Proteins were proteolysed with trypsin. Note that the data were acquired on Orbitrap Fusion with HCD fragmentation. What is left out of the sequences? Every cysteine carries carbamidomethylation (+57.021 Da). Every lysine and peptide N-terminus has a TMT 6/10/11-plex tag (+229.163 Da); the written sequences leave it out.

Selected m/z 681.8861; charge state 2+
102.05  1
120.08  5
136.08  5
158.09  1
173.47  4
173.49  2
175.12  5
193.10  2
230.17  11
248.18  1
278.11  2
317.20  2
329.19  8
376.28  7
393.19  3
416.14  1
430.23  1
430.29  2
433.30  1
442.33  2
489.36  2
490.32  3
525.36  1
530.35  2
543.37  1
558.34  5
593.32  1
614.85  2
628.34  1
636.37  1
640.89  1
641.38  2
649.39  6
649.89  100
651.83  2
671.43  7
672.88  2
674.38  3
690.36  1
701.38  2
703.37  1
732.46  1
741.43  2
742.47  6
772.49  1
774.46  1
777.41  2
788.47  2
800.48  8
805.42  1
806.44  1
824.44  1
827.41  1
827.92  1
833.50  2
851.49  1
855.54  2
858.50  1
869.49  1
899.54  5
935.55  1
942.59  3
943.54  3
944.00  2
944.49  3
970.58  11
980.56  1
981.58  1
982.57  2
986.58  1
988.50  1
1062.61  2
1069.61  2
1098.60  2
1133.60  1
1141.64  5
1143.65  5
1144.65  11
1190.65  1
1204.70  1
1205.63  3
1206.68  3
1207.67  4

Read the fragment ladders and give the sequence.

A neutral mass of 1361.758 Da follows from the precursor at m/z 681.8861 with charge 2+.

y series read C-terminus first; origin at water plus a proton (19.018):
y1 175.12: +156.10 = R
y3 393.19: +218.07 = possibly A + M(+15.99), or M + S
y 805.42: +412.23 = unidentified residues
The gap from the last y ion to the whole peptide (MH+) is 557.34, which corresponds to unidentified residues

From the N-terminus, the b series, with one proton (1.007) as its origin:
b1 317.20: +316.19 = S with the terminal +229.16
b2 430.29: +113.09 = L/I
b3 558.34: +128.05 = Q
b4 671.43: +113.09 = L/I
b5 742.47: +71.04 = A
b6 855.54: +113.07 = L/I
b7 970.58: +115.04 = D
MH+ minus water minus the last b ion: 374.17 = unidentified residues

The steps fix SLQLALD[218.07]R, where a mass stands for residues that they leave open. Leu and Ile weigh the same, so both are written L.

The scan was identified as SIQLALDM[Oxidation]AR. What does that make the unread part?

M[Oxidation]A accounts for the 218.07 gap (calc. 218.073).
Peptide mass: 1361.754 Da (calculated).

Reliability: 99%
Marked peaks:
158.09 y1-NH3
175.12 y1
230.17 intact tag
317.20 b1
329.19 y3-CH4SO
393.19 y3
430.29 b2
530.35 a3
558.34 b3
628.34 y6-CH4SO
649.89 prec-CH4SO++
671.43 b4
672.88 prec-H2O++
741.43 y7-CH4SO
742.47 b5
805.42 y7
855.54 b6
869.49 y8-CH4SO
970.58 b7
982.57 y9-CH4SO